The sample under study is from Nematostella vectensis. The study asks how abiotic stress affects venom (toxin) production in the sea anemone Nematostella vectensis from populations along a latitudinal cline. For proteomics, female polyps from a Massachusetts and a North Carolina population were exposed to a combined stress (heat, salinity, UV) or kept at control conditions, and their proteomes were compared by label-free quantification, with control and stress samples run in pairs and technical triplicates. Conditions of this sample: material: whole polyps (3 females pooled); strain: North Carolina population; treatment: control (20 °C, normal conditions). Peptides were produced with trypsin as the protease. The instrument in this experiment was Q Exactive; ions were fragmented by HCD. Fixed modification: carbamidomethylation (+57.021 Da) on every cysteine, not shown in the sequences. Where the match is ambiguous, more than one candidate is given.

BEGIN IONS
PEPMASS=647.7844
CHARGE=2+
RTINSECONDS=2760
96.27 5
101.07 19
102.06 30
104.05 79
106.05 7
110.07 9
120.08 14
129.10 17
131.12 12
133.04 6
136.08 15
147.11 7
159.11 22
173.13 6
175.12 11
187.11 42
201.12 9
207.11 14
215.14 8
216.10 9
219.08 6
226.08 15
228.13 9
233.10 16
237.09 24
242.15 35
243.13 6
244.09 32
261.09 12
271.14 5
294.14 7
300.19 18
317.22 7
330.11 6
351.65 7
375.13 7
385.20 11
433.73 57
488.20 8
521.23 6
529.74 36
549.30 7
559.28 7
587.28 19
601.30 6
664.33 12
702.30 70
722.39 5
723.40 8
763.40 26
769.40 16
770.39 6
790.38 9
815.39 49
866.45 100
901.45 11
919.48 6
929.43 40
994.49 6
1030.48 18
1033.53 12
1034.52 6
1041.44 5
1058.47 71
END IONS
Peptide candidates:
- RGCNVDINEMS (confidence 0.99)
Formula: C49H83N17O20S2
Matched intensity: 42%
Taxon: Nematostella vectensis
Order not shown by the fragments: R1-N4
Assignments: 104.05: Imm-M | 1058.47: b9 | 702.30: b6 | 815.39: b7 | 929.43: b8 | 529.74: b9(2+) | 102.06: Imm-E | 237.09: y2 | 587.28: b5 | 1030.48: a9 | 488.20: b4 | 351.65: b6(2+) | 106.05: y1 | 294.14: b5(2+) | 559.28: a5 | 375.13: int. NEM | 219.08: y2-H2O | 521.23: b9-NH3(2+) | 133.04: Imm-C(cam) | 1041.44: b9-NH3